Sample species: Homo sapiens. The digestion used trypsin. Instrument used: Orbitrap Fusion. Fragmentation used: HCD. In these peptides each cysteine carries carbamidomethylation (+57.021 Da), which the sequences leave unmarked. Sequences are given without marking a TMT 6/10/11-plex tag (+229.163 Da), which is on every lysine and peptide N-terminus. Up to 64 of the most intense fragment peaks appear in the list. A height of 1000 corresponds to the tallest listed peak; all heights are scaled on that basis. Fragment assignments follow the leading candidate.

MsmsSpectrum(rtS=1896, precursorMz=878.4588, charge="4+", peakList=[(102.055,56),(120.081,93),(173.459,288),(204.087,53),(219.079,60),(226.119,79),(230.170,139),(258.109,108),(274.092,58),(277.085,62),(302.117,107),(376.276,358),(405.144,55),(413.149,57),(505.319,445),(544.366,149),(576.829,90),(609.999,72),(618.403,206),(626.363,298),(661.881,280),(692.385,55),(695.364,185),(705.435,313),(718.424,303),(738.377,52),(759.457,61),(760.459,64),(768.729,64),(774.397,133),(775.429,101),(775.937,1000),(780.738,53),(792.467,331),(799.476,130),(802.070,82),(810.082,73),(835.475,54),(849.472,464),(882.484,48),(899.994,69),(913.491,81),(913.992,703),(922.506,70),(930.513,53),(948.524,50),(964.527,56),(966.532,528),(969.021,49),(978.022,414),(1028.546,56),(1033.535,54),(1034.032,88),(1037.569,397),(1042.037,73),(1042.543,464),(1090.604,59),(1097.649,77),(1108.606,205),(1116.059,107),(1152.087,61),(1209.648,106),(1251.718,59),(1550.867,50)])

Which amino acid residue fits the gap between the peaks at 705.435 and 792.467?
Delta = 87.032; match: serine (S) (residue mass 87.032).

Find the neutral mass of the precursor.
With 1.00728 as the proton mass, (m/z − 1.00728) × 4 = 3509.806 Da.

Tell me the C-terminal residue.
That is lysine (K).

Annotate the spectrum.
y1 at 376.276 | y2 at 505.319 | y3 at 618.403 | y4 at 705.435 | y5 at 792.467 | y7 at 966.532 | y8 at 1037.569 | y9 at 1108.606 | y10 at 1209.648 | b5(2+) at 576.829 | b6 at 1251.718 | b6(2+) at 626.363 | b7(2+) at 661.881 | b8(2+) at 718.424 | b9 at 1550.867 | b9(2+) at 775.937 | b10(2+) at 849.472 | b11(2+) at 913.992 | b12(2+) at 978.022 | b13(2+) at 1042.543 | b14(2+) at 1116.059 | y7-H2O at 948.524 | y9-H2O at 1090.604 | b12-H2O(2+) at 969.021 | b13-H2O(2+) at 1033.535 | b13-NH3(2+) at 1034.032 | internal M(ox)A at 219.079 | internal EQ at 258.109 | internal EM(ox) at 277.085 | internal QEM(ox) at 405.144 | Imm-E at 102.055 | Imm-F at 120.081 | intact tag at 230.170

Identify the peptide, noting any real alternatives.
1) EKLCYVALDFEQEM(ox)ATAASSSSLEK	strong, 95%